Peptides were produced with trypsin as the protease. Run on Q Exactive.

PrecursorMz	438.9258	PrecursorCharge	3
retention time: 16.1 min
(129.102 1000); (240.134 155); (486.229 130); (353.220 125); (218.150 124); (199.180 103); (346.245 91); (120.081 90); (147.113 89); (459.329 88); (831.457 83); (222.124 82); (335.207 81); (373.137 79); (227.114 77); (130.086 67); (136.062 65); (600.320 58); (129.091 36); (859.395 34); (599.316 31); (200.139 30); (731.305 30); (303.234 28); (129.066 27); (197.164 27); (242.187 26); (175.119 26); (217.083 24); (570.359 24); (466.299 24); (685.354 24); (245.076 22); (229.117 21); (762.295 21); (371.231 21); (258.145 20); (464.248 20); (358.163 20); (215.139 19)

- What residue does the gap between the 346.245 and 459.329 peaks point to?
  The gap equals 113.084 and corresponds to leucine or isoleucine (L/I), which has a residue mass of 113.084.

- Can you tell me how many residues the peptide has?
  Number of residues: 11.

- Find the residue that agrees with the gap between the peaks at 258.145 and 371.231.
  The separation is 113.086, consistent with leucine or isoleucine (L/I) at residue mass 113.084.

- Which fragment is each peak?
  y1 147.113 | y2 218.150 | y3 346.245 | y4 459.329 | y7 831.457 | b2 258.145 | b3 371.231 | y1-18 129.102 | y1-17 130.086 | y2-18 200.139 | y5-17 570.359 | b2-18 240.134 | b3-18 353.220 | b4-18 466.299 | int. LDE 358.163 | int. DEQ 373.137

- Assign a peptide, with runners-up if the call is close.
  EKLLDEQIKAK
Conf.: 99%

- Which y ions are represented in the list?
  y1, y2, y3, y4 and y7.

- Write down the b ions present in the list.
  b2 and b3.

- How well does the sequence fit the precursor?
  Referenced to the computed m/z of 438.9258, the error is +0.1 ppm.